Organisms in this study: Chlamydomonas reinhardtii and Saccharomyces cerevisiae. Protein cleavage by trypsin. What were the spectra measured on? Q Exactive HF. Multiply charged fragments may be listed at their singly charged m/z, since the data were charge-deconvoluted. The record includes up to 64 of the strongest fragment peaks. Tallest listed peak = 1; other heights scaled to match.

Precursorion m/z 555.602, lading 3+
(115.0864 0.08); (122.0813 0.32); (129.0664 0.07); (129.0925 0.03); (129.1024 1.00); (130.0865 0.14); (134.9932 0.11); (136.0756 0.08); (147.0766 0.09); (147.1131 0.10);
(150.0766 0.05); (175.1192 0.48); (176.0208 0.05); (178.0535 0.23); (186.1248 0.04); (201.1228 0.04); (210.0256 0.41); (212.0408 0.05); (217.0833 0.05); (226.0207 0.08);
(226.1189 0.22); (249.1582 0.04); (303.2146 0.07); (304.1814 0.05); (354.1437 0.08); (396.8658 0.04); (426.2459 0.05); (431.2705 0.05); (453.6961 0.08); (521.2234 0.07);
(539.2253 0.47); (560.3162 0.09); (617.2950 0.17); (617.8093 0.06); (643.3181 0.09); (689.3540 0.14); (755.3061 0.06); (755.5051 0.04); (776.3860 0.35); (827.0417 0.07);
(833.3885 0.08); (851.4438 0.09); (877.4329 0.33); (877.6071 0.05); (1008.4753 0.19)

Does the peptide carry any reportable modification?
No, none.

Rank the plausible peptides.
SKDTPQMTSEEQKR (confident)

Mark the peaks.
175.1192 (y1) | 303.2146 (y2) | 431.2705 (y3) | 560.3162 (y4) | 689.3540 (y5) | 776.3860 (y6) | 877.4329 (y7) | 1008.4753 (y8) | 617.2950 (y10++)

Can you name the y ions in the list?
y1, y2, y3, y4, y5, y6, y7, y8 and y10.

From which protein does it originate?
SMY2 homolog 2 (SYH1, Q02875, Saccharomyces cerevisiae), residues 401 to 414.